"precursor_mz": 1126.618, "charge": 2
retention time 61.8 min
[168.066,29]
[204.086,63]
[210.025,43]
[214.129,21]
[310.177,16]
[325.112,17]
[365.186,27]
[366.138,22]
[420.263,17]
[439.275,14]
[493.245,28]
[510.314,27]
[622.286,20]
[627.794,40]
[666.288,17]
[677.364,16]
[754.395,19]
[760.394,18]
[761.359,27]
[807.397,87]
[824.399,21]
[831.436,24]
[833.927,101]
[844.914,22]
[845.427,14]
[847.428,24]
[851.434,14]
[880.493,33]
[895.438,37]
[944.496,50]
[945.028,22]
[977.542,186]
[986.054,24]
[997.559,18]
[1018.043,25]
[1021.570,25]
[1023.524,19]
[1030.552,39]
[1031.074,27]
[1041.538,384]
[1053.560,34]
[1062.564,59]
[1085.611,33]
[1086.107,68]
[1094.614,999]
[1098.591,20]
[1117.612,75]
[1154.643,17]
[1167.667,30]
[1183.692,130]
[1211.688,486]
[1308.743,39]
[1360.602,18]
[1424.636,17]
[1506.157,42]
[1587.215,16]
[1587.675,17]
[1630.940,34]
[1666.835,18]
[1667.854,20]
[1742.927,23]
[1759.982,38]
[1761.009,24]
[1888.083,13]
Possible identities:
#1 GRPKAPQVYTIPPPKEQM(+15.99)AK | 99%
Chemical formula: C101H166N28O28S | Order taken from the database: G1-R2, P3-K4, P6-Y9, P14-K15
Peak annotations: 214.129 [b2+], 365.186 [y3+], 420.263 [int PPPK], 439.275 [b4+], 493.245 [y4+], 510.314 [b5+], 622.286 [y5+], 677.364 [int PPPKEQ], 847.428 [y7+], 880.493 [b16++], 944.496 [y8+], 977.542 [y9-CH4SO+], 997.559 [b9+], 1018.043 [b18++], 1023.524 [y9-H2O+], 1041.538 [y9+], 1053.560 [b19++], 1094.614 [p-CH4SO++], 1098.591 [b10+], 1117.612 [p-H2O++], 1183.692 [a11+], 1211.688 [b11+], 1308.743 [b12+], 1630.940 [b15+], 1742.927 [y15+], 1759.982 [b16+]

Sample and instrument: The study's record names Homo sapiens and Mus musculus. enzyme=trypsin. MS used: Q Exactive.